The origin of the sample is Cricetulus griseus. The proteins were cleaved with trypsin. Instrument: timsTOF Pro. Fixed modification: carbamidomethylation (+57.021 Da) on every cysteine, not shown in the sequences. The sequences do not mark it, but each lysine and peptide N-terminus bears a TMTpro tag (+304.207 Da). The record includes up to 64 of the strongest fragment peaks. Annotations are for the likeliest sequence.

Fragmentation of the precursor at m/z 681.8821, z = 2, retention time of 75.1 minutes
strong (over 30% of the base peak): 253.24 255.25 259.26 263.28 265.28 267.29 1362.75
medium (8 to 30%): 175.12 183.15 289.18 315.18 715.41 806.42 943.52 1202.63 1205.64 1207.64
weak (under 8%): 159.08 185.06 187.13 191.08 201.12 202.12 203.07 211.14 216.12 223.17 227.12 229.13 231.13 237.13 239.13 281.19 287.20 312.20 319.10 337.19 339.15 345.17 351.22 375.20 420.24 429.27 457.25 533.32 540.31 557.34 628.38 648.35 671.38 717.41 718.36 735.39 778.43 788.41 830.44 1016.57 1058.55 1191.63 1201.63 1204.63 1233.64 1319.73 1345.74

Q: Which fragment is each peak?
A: 175.12: y1, 557.34: y5, 628.38: y6, 715.41: y7, 830.44: y8, 943.52: y9, 420.24: b1, 533.32: b2, 648.35: b3, 735.39: b4, 806.42: b5, 1016.57: b7, 540.31: y5-NH3, 788.41: b5-H2O, 778.43: a5, 1362.75: precursor

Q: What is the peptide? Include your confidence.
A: DIDSAPITAR
Match confidence: 99%

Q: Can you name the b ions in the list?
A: b1, b2, b3, b4, b5 and b7.

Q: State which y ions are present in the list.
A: y1, y5, y6, y7, y8 and y9.